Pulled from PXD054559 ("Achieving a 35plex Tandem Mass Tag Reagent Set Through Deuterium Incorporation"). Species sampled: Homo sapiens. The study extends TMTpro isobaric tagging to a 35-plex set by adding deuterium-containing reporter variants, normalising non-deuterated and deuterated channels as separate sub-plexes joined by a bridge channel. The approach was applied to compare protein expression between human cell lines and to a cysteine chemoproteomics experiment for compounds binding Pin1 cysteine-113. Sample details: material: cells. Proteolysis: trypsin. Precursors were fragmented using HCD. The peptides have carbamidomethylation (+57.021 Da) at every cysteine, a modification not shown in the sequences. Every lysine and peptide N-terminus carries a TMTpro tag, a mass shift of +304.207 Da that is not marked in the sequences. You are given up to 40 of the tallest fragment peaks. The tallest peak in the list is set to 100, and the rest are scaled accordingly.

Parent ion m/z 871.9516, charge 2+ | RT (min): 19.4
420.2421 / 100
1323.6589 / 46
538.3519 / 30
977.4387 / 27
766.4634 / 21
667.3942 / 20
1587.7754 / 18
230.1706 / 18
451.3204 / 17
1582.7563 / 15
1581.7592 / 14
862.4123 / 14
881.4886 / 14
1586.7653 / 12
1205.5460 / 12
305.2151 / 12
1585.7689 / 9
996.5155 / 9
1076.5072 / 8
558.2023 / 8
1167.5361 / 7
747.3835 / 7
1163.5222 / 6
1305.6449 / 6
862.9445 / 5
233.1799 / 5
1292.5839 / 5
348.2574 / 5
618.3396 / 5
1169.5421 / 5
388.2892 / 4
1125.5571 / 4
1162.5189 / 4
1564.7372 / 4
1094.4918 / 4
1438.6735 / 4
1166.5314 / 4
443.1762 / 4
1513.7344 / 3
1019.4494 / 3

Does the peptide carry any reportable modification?
None to report.

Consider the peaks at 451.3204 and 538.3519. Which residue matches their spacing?
Gap: 87.0315 | Match: serine (S) | Residue mass: 87.0320

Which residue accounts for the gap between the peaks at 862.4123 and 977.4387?
Observed difference: 115.0264. Matching residue: aspartate (D). Residue mass: 115.0269.

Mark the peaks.
305.2151 is tag ion, 420.2421 is b(1), 443.1762 is internal PTED, 451.3204 is y(1), 538.3519 is y(2), 558.2023 is internal PTEDD, 618.3396 is b(3), 667.3942 is y(3), 747.3835 is b(4), 766.4634 is y(4), 862.4123 is b(5), 862.9445 is prec-18(2+), 881.4886 is y(5), 977.4387 is b(6), 996.5155 is y(6), 1076.5072 is b(7), 1125.5571 is y(7), 1205.5460 is b(8), 1292.5839 is b(9), 1305.6449 is y(9)-18, 1323.6589 is y(9)

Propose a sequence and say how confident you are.
DPTEDDVESK
Probability: 0.99

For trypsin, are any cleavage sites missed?
No missed cleavages.

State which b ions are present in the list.
b1, b3, b4, b5, b6, b7, b8 and b9.

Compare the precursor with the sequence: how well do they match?
The error is +1.1 ppm relative to the theoretical m/z of 871.9506.

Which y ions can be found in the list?
y1, y2, y3, y4, y5, y6, y7 and y9.